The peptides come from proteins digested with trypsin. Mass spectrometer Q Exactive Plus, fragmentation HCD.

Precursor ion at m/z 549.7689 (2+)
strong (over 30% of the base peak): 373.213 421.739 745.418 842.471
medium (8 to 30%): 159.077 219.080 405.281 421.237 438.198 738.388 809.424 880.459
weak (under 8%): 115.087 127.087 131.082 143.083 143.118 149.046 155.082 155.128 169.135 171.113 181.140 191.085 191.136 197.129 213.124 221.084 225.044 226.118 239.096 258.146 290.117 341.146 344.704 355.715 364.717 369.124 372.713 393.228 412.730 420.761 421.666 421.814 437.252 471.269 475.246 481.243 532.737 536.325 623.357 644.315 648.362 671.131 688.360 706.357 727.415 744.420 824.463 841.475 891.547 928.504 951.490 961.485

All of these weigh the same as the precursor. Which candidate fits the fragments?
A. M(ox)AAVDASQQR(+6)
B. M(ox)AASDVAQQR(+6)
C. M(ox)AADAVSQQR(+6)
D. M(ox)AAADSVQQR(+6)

Result: D, M(ox)AAADSVQQR(+6). b and y ions that find a matching peak: 7 for A, 7 for B, 8 for C and 10 for D.

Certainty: near certain, 99%
Explained peaks: 809.424: y7+, 880.459: y8+, 219.080: b2+, 738.388: y6+, 191.085: a2+, 623.357: y5+, 290.117: b3+, 951.490: y9+, 155.082: b2-CH4SO+, 226.118: b3-CH4SO+, 536.325: y4+, 181.140: y1+, 437.252: y3+